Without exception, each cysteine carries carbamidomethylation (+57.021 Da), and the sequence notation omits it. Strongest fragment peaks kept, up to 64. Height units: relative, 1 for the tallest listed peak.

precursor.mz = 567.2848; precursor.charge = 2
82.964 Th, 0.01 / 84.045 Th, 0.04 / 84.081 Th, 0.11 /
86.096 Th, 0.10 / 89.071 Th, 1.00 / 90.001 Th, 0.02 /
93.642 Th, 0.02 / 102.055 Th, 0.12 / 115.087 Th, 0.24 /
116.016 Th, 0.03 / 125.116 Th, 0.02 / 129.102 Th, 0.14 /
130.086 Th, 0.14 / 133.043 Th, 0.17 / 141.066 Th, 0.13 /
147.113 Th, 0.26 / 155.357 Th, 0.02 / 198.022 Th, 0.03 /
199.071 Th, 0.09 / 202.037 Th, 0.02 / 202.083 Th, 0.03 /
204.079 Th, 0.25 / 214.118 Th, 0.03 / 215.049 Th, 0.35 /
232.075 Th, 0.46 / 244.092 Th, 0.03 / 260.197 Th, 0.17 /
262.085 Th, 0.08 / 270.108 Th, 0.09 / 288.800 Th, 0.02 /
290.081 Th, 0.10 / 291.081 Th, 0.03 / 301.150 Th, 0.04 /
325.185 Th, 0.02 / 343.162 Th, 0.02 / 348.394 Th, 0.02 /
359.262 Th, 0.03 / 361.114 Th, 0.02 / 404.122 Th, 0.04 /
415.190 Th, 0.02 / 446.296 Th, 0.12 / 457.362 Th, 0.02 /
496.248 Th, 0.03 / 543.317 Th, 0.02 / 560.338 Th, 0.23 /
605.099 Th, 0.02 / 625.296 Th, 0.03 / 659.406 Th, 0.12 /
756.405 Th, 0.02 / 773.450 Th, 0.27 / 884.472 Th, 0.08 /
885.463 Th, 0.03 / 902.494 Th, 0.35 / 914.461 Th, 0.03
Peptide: ACENVNSVIK
Probability correct: 99%
PTMs: only the fixed ones
Calculated monoisotopic mass: 1132.5547 Da
Precursor mass error: +0.3 ppm
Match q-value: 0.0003
Protein match: Enolase (eno, P48285)
Position in protein: 67-76
Taxon: Helicobacter pylori
Order taken from the database: A1-C2
Fragment ions:
  232.075 b2
  902.494 y8
  773.450 y7
  147.113 y1
  204.079 a2
  560.338 y5
  133.043 immonium C(cam)
  260.197 y2
  129.102 y1-H2O
  130.086 y1-NH3
  659.406 y6
  446.296 y4
  102.055 immonium E
  84.081 immonium K-NH3
  290.081 internal-CE
  86.096 immonium L/I
  884.472 y8-H2O
  262.085 internal-CE-CO
  404.122 internal-CEN
  84.045 immonium E-H2O
  301.150 internal-VNS
  885.463 y8-NH3
  359.262 y3
  214.118 internal-NV
  244.092 internal-EN
  202.083 internal-NS
  415.190 internal-NVNS
  543.317 y5-NH3
  361.114 b3
  343.162 internal-ENV

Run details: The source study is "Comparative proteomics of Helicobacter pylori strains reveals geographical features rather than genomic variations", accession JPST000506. Sample conditions: organism: Helicobacter pylori. The sample was digested using trypsin.